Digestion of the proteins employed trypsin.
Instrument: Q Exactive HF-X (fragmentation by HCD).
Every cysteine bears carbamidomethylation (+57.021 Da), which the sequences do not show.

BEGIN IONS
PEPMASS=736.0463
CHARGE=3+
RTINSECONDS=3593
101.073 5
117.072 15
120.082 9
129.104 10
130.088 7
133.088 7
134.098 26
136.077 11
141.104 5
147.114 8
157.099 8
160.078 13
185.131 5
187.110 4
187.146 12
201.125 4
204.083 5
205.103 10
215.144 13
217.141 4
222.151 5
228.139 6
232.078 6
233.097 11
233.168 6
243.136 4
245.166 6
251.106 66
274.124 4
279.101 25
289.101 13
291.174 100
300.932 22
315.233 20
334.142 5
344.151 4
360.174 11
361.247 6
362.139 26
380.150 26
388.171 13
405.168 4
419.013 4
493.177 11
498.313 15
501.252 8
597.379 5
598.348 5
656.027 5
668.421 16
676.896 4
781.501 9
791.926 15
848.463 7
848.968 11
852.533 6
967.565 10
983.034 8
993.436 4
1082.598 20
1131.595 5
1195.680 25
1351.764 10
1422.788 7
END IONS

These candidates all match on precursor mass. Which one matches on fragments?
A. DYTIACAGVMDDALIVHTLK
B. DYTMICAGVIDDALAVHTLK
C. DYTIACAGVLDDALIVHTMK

Choose B, DYTMICAGVIDDALAVHTLK. Matched b and y ions per candidate: 6 for A, 17 for B and 3 for C.

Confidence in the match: very high
Peak labels: {"251.106": "a2+", "380.150": "b3+", "362.139": "b3-H2O+", "279.101": "b2+", "1195.680": "y11+", "1082.598": "y10+", "668.421": "y6+", "791.926": "y15++", "498.313": "y4+", "215.144": "internal TL", "388.171": "internal CAGV", "289.101": "internal CAG", "187.146": "internal TL-CO", "493.177": "b4-H2O+", "136.077": "immonium Y", "233.097": "internal TM", "848.968": "y16++ 13C", "1351.764": "y13+", "205.103": "internal TM-CO", "967.565": "y9+", "129.104": "y1-H2O+", "781.501": "y7+", "157.099": "internal GV", "147.114": "y1+", "130.088": "y1-NH3+", "1422.788": "y14+", "848.463": "y16++", "852.533": "y8+", "232.078": "internal CA", "361.247": "y3+", "204.083": "internal CA-CO", "185.131": "internal AL", "597.379": "y5+", "598.348": "y11++", "993.436": "b9-H2O+", "344.151": "internal IDD", "405.168": "internal MIC", "274.124": "internal IC"}